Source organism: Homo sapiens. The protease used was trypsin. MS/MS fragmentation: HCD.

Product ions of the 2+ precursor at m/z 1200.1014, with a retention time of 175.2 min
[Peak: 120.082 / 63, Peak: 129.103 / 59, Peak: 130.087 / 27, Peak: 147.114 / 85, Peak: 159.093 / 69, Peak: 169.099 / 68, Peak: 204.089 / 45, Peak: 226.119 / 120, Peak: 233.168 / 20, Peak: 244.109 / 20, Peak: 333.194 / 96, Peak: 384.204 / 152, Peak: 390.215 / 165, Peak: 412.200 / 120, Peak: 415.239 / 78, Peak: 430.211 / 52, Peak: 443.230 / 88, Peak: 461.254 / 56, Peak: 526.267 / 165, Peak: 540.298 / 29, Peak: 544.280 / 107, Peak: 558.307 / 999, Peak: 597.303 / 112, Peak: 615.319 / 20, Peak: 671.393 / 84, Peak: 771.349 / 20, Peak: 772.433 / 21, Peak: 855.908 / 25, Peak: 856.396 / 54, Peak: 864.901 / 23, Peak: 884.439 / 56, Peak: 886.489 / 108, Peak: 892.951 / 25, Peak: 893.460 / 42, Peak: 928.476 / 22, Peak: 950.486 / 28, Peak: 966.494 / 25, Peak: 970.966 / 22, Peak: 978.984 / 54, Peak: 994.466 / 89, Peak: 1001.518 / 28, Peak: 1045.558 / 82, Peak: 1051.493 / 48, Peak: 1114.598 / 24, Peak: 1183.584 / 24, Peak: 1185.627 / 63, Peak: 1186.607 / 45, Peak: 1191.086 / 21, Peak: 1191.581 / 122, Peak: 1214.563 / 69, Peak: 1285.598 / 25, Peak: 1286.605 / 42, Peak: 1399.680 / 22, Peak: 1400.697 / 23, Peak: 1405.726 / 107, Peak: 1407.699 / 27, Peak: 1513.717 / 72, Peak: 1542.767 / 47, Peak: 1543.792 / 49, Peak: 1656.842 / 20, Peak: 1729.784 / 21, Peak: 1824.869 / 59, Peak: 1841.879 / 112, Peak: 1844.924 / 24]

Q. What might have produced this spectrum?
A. [Gln->pyro-Glu]-QAFITAQNHGYALDNTLPAGWK (0.99)

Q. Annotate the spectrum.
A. 120.082 -> imm(F), 129.103 -> y1-H2O+, 130.087 -> y1-NH3+, 147.114 -> y1+, 159.093 -> imm(W), 169.099 -> internal-PA, 226.119 -> internal-PAG, 244.109 -> internal-GW, 333.194 -> y2+, 390.215 -> y3+, 412.200 -> internal-PAGW, 415.239 -> a4+, 443.230 -> b4+, 461.254 -> y4+, 526.267 -> b5-H2O+, 544.280 -> b5+, 558.307 -> y5+, 597.303 -> b6-H2O+, 615.319 -> b6+, 671.393 -> y6+, 772.433 -> y7+, 855.908 -> b16-H2O++, 856.396 -> b16-NH3++, 864.901 -> b16++, 884.439 -> y16-NH3++, 886.489 -> y8+, 892.951 -> y16++, 893.460 -> y16++ iso1, 928.476 -> y17++, 978.984 -> y18++, 994.466 -> b9+, 1001.518 -> y9+, 1051.493 -> b10+, 1114.598 -> y10+, 1185.627 -> y11+, 1191.086 -> p-H2O++, 1191.581 -> p-NH3++, 1214.563 -> b11+, 1285.598 -> b12+, 1405.726 -> y13+, 1513.717 -> b14+, 1542.767 -> y14+, 1656.842 -> y15+, 1824.869 -> b17-NH3+, 1841.879 -> b17+